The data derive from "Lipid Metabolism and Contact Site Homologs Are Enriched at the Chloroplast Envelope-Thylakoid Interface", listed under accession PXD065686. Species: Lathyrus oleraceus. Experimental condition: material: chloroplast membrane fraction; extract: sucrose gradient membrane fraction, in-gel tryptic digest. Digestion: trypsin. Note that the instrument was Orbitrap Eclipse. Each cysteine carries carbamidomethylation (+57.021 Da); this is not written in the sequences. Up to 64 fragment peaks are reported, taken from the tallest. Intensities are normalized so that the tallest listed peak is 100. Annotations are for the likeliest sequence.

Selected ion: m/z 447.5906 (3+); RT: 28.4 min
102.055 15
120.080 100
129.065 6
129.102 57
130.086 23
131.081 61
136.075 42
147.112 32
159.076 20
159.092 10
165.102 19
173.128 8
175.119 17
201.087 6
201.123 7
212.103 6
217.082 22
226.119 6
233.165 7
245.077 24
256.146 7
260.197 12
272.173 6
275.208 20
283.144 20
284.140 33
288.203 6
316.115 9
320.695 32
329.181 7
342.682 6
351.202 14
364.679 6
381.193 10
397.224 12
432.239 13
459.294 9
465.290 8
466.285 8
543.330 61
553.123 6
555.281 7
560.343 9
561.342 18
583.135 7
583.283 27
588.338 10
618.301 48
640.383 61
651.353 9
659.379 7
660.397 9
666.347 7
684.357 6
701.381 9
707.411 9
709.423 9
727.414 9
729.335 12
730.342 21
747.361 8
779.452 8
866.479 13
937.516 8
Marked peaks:
immonium E 102.055
b_2(2+) 129.102
y_1-17 130.086
y_1 147.112
immonium W 159.092
y_2 260.197
y_4(2+) 272.173
y_5(2+) 320.695
b_6-17(2+) 342.682
b_6(2+) 351.202
internal-PPW 381.193
internal-PWI 397.224
y_4 543.330
y_5 640.383
b_6-17 684.357
b_6 701.381
y_6 727.414
Matches:
#1 KKVEESPPWIK 99%
Calculated mass: 1339.7500 Da | Error: -0.0 ppm | Bond coverage: 6 of 10 | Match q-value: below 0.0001